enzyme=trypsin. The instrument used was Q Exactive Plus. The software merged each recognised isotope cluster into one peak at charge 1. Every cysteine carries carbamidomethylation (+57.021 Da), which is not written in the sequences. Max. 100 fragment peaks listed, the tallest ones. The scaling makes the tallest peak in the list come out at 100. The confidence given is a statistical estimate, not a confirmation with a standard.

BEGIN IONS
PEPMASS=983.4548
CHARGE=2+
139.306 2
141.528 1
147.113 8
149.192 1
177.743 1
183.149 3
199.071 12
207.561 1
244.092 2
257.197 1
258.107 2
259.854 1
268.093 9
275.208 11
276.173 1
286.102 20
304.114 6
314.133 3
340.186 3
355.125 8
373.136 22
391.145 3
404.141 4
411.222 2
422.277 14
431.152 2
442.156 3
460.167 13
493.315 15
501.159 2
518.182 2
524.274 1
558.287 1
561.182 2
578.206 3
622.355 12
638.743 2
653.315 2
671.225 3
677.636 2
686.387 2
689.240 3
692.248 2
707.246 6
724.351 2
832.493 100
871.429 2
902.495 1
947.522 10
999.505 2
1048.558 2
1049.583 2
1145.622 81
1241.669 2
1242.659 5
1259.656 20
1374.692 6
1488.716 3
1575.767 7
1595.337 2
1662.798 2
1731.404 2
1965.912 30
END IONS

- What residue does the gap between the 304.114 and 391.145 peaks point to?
  The residue mass of serine (S) is 87.032, which matches the gap of 87.031.

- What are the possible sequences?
  [Acetyl]-SSSSSNDNPTDPIEAFKK [99%]

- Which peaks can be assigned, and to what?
  m/z 147.113: y1
m/z 275.208: y2
m/z 422.277: y3
m/z 493.315: y4
m/z 622.355: y5
m/z 832.493: y7
m/z 947.522: y8
m/z 1048.558: y9
m/z 1145.622: y10
m/z 1259.656: y11
m/z 1374.692: y12
m/z 1488.716: y13
m/z 1575.767: y14
m/z 1662.798: y15
m/z 304.114: b3
m/z 391.145: b4
m/z 707.246: b7
m/z 257.197: y2-H2O
m/z 199.071: b2-H2O
m/z 286.102: b3-H2O
m/z 373.136: b4-H2O
m/z 460.167: b5-H2O
m/z 689.240: b7-H2O
m/z 1965.912: parent
m/z 276.173: int FK
m/z 314.133: int PTD
m/z 340.186: int PIE
m/z 404.141: int SSND
m/z 411.222: int PIEA
m/z 431.152: int SNDN
m/z 524.274: int PTDPI
m/z 653.315: int PTDPIE
m/z 686.387: int PIEAFK

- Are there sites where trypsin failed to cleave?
  n = 1; after K17.

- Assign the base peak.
  Peak m/z 832.493 -> y7: the last 7 residues (PIEAFKK), charge 1+.